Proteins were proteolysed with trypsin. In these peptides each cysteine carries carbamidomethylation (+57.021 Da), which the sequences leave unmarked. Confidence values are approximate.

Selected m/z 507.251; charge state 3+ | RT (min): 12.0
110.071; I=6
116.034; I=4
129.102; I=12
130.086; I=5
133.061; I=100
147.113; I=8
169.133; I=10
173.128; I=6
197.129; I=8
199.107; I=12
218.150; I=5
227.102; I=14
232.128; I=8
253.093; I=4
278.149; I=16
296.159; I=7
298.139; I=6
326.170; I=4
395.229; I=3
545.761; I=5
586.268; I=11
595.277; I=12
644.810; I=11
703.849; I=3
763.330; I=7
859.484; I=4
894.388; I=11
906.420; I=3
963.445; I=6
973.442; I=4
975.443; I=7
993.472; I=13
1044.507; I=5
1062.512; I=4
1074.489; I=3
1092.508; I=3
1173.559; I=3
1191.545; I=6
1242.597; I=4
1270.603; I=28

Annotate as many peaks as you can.
110.071 -> imm(H); 116.034 -> y1-NH3; 133.061 -> y1; 169.133 -> a2; 197.129 -> b2; 199.107 -> int(PT); 227.102 -> int(PE); 232.128 -> y2; 253.093 -> int(DH); 278.149 -> int(PPT-H2O); 296.159 -> int(PPT); 298.139 -> int(PEA); 326.170 -> b3; 395.229 -> int(PPTV); 545.761 -> b10 2+; 644.810 -> b12 2+; 906.420 -> b8; 975.443 -> b9-H2O; 993.472 -> b9; 1270.603 -> b12-H2O

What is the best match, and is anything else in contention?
{"VPEAEKDHSPPTVN": 0.99}

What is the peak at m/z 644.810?
That's b12 2+ at m/z 644.810, in other words the first 12 residues (VPEAEKDHSPPT), charge 2+.

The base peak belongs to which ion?
At m/z 133.061: y1, corresponding to the last residue (N), charge 1+.

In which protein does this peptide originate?
Uncharacterized protein (SMACR_05340, A0A8S8ZSR6), residues 116 to 129.